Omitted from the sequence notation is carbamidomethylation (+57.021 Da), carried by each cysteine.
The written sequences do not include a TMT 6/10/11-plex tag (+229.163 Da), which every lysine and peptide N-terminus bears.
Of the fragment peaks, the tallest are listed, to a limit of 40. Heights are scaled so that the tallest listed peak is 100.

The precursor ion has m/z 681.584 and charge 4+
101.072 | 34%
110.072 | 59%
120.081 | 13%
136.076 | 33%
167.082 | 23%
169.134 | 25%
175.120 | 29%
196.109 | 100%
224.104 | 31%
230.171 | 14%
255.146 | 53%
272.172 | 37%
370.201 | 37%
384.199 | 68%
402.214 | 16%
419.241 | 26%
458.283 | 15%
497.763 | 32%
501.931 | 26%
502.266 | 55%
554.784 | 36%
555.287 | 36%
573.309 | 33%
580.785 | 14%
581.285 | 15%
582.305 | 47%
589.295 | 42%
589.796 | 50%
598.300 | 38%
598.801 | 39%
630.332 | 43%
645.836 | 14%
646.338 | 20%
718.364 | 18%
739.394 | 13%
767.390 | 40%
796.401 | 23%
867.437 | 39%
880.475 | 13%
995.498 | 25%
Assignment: LDDGHLNNSLGS[+79.9663]PVQADVYFPR [70%]; else LDDGHLNNS[+79.9663]LGSPVQADVYFPR [25%]
Observed mass: 2722.307 Da
Explained peaks (first sequence): immonium Q at 101.072; immonium H at 110.072; immonium F at 120.081; immonium Y at 136.076; y1 at 175.120; whole tag at 230.171; y2-NH3 at 255.146; y2 at 272.172; b5++ at 384.199; y3-NH3 at 402.214; y3 at 419.241; b2 at 458.283; b7++ at 497.763; b8++ at 554.784; b8++ iso1 at 555.287; b3 at 573.309; y4 at 582.305; b9-H2O++ at 589.295; b9-H2O++ iso1 at 589.796; b9++ at 598.300; b9++ iso1 at 598.801; b4 at 630.332; b10-H2O++ at 645.836; b10-H2O++ iso1 at 646.338; a5 at 739.394; b5 at 767.390; y6 at 796.401; y7 at 867.437; b6 at 880.475; y8 at 995.498

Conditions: The sample was sourced from Mus musculus. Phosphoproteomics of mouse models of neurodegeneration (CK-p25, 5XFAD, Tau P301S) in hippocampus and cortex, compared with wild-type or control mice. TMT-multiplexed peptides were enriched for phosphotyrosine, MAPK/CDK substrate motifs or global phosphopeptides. Conditions of this sample: method: TMT labelled, phosphopeptide enrichment, LC-MS/MS. Digestion was done with trypsin. Ions fragmented via HCD.